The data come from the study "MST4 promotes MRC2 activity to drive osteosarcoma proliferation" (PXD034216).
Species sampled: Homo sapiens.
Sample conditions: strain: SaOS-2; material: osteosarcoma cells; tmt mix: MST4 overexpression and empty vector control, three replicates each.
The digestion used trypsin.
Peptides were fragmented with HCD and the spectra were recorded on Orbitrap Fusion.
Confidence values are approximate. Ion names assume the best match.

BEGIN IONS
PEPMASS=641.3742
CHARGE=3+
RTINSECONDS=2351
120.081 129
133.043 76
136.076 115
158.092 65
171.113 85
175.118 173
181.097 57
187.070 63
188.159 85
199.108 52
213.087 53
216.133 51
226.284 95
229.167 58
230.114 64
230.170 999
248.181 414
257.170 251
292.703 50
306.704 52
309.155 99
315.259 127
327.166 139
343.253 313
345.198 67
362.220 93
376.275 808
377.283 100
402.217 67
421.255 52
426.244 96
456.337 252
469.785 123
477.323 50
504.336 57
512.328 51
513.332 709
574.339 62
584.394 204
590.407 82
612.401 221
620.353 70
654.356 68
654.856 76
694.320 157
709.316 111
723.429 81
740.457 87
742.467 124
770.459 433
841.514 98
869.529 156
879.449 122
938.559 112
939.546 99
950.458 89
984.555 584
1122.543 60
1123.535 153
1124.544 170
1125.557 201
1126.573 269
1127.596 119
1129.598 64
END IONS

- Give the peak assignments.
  {"y_1 +K[TMT6plex]": 376.275, "y_2 +H": 513.332, "y_2(2+)": 257.170, "y_3 +V": 612.401, "y_3(2+)": 306.704, "y_4 +Q": 740.457, "y_5 +T": 841.514, "y_5(2+)": 421.255, "y_6 +P": 938.559, "y_6(2+)": 469.785, "b_1 +[TMT6plex]-I": 343.253, "b_2 +I": 456.337, "b_3 +Q": 584.394, "b_5 +GE": 770.459, "b_6 +V": 869.529, "b_7 +D": 984.555, "y_4-NH3": 723.429, "y_4-NH3(2+)": 362.220, "a_1": 315.259, "a_5": 742.467, "internal PT-CO": 171.113, "internal PT-H2O": 181.097, "internal GE": 187.070, "internal PT": 199.108, "internal DP": 213.087, "internal TQ": 230.114, "internal PTQ-H2O": 309.155, "internal PTQ": 327.166, "cleaved tag": 230.170}

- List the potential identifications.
  [TMT6plex]-IIQGEVDPTQVHK[TMT6plex] [almost certain, 99%]

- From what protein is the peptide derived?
  Tubulin gamma-2 chain (TUBG2, Q9NRH3), residues 323 to 335 (shared; other genes: 1).

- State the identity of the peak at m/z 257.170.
  The identity of the m/z 257.170 peak is y_2(2+): the last 2 residues (HK), charge 2+.

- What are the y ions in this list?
  y1, y2, y3, y4, y5 and y6.